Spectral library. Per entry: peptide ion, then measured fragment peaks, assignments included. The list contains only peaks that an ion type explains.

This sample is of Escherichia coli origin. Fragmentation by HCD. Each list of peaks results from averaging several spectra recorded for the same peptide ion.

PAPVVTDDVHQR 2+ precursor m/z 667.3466
110.071 39 imm H
141.101 243 a2
169.095 254 b2
169.131 549 internal PV-CO
173.126 26 internal VT-CO
175.117 85 y1
197.126 562 internal PV
201.122 35 internal VT
266.148 70 b3
268.164 56 internal APV
286.147 17 y2-NH3
296.194 196 internal PVV
303.175 87 y2
337.221 57 a4
365.214 101 b4
367.229 30 internal APVV
397.241 34 internal PVVT
423.204 21 y3-NH3
435.703 50 y7++
436.285 36 a5
440.231 117 y3
464.286 31 b5
476.234 22 y8-H2O++
476.735 22 y8-H2O++ iso1
485.237 121 y8++
522.271 25 y4-NH3
534.769 35 y9++
535.278 37 y9++ iso1
539.300 293 y4
574.290 49 y10-H2O++
574.788 58 y10-NH3++
583.296 523 y10++
654.325 249 y5
752.323 28 y6-NH3
769.351 242 y6
795.387 21 b8
853.381 46 y7-NH3
870.396 803 y7
951.464 28 y8-H2O
952.434 65 y8-NH3
969.463 999 y8
1068.530 239 y9
1165.581 359 y10
Match probability: 99%